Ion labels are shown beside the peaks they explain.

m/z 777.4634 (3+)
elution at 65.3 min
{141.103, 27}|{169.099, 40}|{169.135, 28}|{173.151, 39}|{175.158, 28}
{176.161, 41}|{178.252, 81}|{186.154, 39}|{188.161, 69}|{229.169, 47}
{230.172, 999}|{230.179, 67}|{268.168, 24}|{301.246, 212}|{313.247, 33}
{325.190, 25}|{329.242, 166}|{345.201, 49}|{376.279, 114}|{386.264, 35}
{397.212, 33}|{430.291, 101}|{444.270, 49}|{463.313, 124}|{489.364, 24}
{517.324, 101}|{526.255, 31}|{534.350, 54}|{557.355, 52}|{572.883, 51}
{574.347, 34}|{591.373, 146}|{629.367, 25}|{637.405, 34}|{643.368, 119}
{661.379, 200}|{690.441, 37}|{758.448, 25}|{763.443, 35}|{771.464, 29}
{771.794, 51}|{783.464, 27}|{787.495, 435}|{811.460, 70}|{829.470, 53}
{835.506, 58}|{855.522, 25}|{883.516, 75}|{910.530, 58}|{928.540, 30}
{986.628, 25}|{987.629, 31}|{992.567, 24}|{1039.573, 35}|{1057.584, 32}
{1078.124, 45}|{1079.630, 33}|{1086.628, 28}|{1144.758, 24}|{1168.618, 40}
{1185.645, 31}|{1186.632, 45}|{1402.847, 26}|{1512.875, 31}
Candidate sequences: no peptide assigned
Observed mass: 2329.368 Da

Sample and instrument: In terms of species, the sample is from Desulfitobacterium hafniense DCB-2. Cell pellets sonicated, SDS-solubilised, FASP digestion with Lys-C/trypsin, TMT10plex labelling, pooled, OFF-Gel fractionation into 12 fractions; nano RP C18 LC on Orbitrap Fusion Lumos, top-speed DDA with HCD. Sample conditions: strain: DCB-2; material: cells; extract: OFF-Gel peptide fraction; fraction: 07. Protein digestion was performed with trypsin. Instrument and fragmentation method: Orbitrap Fusion Lumos, HCD.